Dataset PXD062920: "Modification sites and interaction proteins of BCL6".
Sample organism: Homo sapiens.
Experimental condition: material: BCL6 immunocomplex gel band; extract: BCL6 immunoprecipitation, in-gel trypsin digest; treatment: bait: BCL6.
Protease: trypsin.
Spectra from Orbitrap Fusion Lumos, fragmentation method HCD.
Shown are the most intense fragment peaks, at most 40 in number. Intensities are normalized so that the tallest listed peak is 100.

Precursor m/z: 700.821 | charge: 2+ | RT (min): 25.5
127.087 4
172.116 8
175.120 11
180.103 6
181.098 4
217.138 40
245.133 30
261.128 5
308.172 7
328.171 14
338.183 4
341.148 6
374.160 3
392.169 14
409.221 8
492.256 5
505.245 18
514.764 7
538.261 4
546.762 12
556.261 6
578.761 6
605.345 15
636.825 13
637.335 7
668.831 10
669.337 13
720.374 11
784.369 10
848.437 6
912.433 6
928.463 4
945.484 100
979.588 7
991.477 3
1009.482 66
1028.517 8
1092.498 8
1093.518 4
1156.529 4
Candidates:
- MLM[Oxidation]PQDIM[Oxidation]AYR, 0.99
Modifications: oxidation on M3 and oxidation on M8
Chemical formula: C59H97N15O18S3
Theoretical neutral mass: 1399.6298 Da
Intensity explained: 81%
Backbone bonds with an ion: 9 of 10
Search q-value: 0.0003
Source protein: B-cell lymphoma 6 protein (BCL6, P41182)
Position in protein: 148-158
Species: Homo sapiens
Residues the ladder does not order: M1-L2
Assignments:
m/z 945.484: y8-CH4SO
m/z 1009.482: y8
m/z 217.138: a2
m/z 245.133: b2
m/z 505.245: y8++
m/z 605.345: y5-CH4SO
m/z 392.169: b3
m/z 328.171: b3-CH4SO
m/z 669.337: y5
m/z 546.762: y9-CH4SO++
m/z 720.374: y6-CH4SO
m/z 175.120: y1
m/z 784.369: y6
m/z 668.831: parent-CH4SO++
m/z 409.221: y3
m/z 341.148: PQD internal
m/z 556.261: y4
m/z 578.761: y9++
m/z 912.433: y7
m/z 492.256: y4-CH4SO
m/z 261.128: LM[Oxidation] internal
m/z 338.183: y2
m/z 1156.529: y9
m/z 374.160: b3-H2O
m/z 991.477: y8-H2O